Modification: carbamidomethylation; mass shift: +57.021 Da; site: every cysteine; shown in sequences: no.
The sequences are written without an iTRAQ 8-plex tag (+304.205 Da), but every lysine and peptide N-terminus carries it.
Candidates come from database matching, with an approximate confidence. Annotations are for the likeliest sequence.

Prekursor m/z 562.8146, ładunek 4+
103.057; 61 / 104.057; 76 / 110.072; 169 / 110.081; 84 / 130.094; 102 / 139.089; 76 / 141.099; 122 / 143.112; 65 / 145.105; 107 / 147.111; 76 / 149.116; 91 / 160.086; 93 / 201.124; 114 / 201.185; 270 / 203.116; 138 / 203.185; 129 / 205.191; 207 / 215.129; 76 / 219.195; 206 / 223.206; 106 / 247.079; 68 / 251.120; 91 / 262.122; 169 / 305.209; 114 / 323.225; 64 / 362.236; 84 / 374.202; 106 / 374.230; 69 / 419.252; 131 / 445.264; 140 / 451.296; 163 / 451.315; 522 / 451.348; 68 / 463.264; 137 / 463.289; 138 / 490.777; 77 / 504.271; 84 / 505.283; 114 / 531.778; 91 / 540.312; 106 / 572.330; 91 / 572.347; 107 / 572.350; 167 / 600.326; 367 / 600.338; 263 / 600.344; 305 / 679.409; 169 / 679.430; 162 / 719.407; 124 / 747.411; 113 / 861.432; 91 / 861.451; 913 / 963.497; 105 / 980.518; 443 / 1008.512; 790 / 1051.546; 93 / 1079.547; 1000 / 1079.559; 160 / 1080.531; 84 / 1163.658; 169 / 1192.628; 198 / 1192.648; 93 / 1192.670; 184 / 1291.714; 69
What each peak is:
y1 +K	451.32
y3 +DL	679.43
b1 +G	362.24
b2 +T	463.29
b3 +H	600.34
b4 +F	747.41
b4++	374.20
b5 +N	861.45
b6 +F	1008.51
b7 +A	1079.56
b8 +I	1192.65
b9 +V	1291.71
b2-H2O	445.26
b7-NH3++	531.78
a3	572.35
imm(H)	110.07
Possible sequences:
* GTHFNFAIVFMDLK, probability 0.99
PTMs: only the fixed ones
Chemical formula: C92[13C]14H162N24[15N]2O25S
Cleavages seen: 11 of 13

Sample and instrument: This one is from Mus musculus. Recorded for this sample: material: cultured fibroblast cells; time: 24 h treatment; medium: DMEM with 10% fetal bovine serum; mixed in run: normal NIH-3T3 and Ras-transformed NIH-3T3 cells treated with vehicle (DMSO), geldanamycin, PU-H71 or pochoxime A. Protease for the digest: trypsin. Spectra from TripleTOF 5600.